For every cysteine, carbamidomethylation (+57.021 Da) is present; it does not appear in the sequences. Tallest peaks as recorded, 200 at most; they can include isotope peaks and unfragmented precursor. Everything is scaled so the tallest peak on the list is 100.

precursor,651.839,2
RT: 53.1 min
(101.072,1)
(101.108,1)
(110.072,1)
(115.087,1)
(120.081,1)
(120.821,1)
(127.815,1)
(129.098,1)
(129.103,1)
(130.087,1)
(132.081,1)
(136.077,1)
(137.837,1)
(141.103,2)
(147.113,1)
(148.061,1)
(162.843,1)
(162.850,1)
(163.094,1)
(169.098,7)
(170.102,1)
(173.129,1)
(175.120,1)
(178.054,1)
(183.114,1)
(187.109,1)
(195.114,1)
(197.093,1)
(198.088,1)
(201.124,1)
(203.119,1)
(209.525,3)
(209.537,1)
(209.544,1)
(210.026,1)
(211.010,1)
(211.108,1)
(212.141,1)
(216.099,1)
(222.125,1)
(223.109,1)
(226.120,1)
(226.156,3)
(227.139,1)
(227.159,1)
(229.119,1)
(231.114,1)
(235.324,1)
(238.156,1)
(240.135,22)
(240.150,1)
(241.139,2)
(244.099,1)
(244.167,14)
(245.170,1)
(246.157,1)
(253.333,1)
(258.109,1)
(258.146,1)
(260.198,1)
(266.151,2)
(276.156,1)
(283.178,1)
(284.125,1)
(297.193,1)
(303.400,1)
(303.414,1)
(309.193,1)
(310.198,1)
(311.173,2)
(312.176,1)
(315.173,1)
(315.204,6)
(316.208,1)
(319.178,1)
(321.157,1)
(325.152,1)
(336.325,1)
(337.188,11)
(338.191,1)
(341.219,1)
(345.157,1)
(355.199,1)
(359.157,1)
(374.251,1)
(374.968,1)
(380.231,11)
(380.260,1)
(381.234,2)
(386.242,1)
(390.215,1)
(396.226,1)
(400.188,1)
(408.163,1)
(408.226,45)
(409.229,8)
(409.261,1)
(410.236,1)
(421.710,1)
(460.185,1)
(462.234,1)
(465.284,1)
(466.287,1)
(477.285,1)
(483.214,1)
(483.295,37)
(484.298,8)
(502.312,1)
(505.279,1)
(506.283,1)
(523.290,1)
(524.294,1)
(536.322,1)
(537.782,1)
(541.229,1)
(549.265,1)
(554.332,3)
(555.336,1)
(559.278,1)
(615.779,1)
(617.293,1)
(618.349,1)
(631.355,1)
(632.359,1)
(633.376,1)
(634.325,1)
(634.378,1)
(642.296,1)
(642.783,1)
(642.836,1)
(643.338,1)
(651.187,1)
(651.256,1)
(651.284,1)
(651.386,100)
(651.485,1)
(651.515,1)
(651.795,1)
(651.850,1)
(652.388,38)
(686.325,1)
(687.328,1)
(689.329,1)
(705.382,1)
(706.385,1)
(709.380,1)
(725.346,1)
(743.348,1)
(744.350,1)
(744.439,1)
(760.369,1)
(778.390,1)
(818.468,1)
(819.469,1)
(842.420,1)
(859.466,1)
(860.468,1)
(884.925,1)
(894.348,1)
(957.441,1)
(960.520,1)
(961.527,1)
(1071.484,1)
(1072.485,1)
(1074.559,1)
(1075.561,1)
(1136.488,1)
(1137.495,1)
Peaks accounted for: 101.072 = Imm-Q, 101.108 = Imm-K, 175.120 = y1, 201.124 = a2, 211.108 = b2-H2O, 229.119 = b2, 315.173 = a3, 325.152 = b3-H2O, 374.251 = y3, 484.298 = y4-H2O, 502.312 = y4, 537.782 = y9 2+, 541.229 = b5-H2O, 631.355 = y5, 632.359 = y5 isotope, 642.836 = p-H2O 2+, 643.338 = p-H2O 2+ isotope, 744.439 = y6, 842.420 = y7-NH3, 859.466 = y7, 860.468 = y7 isotope, 960.520 = y8, 961.527 = y8 isotope, 1074.559 = y9, 1075.561 = y9 isotope
Leading candidate: EVNTDLEQAKR
Assignment confidence: good
Modifications: none; Elemental formula: C53H91N17O21; Calculated monoisotopic mass: 1301.6575 Da; Share of listed intensity explained: 4%; Bonds covered: 8 of 10; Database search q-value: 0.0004; Protein: Proline dehydrogenase 1, mitochondrial (slgA, Q04499); Protein's organism: Drosophila melanogaster; Residues the ladder does not order: E1-V2, A9-K10

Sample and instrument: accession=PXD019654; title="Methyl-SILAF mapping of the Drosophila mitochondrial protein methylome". The sample was taken from Drosophila melanogaster. Proteolytic enzyme: trypsin. Acquired with HCD fragmentation.